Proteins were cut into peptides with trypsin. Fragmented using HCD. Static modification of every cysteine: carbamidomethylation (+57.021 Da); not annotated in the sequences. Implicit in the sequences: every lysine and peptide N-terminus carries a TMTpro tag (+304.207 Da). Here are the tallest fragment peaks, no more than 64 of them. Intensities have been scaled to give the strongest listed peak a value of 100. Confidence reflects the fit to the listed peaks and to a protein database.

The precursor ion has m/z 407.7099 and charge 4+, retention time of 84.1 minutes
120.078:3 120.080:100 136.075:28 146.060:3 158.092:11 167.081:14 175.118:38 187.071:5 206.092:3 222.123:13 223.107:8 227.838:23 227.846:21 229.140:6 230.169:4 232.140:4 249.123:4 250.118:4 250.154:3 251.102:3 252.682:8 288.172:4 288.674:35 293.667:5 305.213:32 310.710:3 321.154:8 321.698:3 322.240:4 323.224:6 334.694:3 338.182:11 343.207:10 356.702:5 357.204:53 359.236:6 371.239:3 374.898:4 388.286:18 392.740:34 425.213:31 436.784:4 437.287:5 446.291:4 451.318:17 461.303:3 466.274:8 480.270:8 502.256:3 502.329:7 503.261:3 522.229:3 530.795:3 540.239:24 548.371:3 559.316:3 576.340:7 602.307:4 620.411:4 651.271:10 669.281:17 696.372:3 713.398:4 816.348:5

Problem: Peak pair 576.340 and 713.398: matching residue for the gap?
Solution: The observed gap, 137.058, agrees with the residue mass of histidine (H), 137.059.

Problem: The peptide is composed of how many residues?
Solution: The peptide is 10 residues long.

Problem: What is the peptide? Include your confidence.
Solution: RDHVFEDSYR (confidence 0.99)

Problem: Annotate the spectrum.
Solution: 120.08 -> F immonium, 136.08 -> Y immonium, 158.09 -> y1-NH3, 175.12 -> y1, 223.11 -> internal-SY-CO, 251.10 -> internal-SY, 288.67 -> b2++, 305.21 -> intact tag, 321.15 -> y2-NH3, 338.18 -> y2, 357.20 -> b3++, 425.21 -> y3, 480.27 -> b5++, 522.23 -> y4-H2O, 540.24 -> y4, 559.32 -> b2-NH3, 576.34 -> b2, 602.31 -> b7++, 651.27 -> y5-H2O, 669.28 -> y5, 696.37 -> b3-NH3, 713.40 -> b3, 816.35 -> y6

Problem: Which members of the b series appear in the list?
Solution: b2, b3, b5 and b7.